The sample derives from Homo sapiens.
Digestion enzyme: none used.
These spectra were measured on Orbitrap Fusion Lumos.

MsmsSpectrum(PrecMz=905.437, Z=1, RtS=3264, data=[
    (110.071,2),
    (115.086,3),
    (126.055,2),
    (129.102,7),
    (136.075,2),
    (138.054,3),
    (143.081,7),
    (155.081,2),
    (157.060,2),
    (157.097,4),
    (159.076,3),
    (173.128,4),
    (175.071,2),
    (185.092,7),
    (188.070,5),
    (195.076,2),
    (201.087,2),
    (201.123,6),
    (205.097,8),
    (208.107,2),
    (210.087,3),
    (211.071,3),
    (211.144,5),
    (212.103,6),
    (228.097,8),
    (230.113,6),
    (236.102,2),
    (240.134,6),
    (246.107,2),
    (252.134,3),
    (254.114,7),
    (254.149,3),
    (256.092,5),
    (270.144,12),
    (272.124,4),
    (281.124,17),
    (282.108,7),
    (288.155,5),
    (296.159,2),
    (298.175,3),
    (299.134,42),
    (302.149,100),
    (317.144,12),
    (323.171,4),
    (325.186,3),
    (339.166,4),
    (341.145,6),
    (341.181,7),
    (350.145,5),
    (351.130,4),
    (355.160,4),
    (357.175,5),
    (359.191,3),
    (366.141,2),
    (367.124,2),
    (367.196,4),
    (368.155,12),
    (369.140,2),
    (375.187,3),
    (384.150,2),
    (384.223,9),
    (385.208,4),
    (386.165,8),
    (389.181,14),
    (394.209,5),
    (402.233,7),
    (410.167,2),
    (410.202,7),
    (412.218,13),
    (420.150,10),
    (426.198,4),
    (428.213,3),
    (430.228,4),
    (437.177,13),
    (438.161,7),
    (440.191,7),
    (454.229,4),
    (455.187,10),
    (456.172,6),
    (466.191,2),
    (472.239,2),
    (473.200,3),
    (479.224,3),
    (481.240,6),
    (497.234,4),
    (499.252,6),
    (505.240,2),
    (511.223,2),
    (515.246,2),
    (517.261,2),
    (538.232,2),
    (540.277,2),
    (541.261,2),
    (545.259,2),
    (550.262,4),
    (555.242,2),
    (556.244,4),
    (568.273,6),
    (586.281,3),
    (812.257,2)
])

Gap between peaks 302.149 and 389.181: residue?
The two peaks differ by 87.032; this matches serine (S), residue mass 87.032.

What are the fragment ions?
y1 +W 205.097, y2 +P 302.149, y3 +S 389.181, b2 +AA 143.081, b3 +S 230.113, b4 +S 317.144, b5 +I 430.228, b6 +S 517.261, b4-H2O 299.134, b5-H2O 412.218, b6-H2O 499.252, b7-H2O 586.281, a2 115.086, a5 402.233, internal ASS-H2O 228.097, internal ASS 246.107, internal SSP-H2O 254.114, internal SSI-H2O 270.144, internal SSP 272.124, internal SSI 288.155, internal ASSI 359.191, internal SSIS 375.187, internal ISSP 385.208

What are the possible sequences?
- AASSISSPW	0.99

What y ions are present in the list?
y1, y2 and y3.

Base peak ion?
The peak at m/z 302.149 is assigned to y2, which represents the last 2 residues (PW), charge 1+.

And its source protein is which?
Voltage-gated monoatomic cation channel TMEM109 (TMEM109, Q9BVC6), residues 2 to 10.

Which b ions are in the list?
b2, b3, b4, b5 and b6.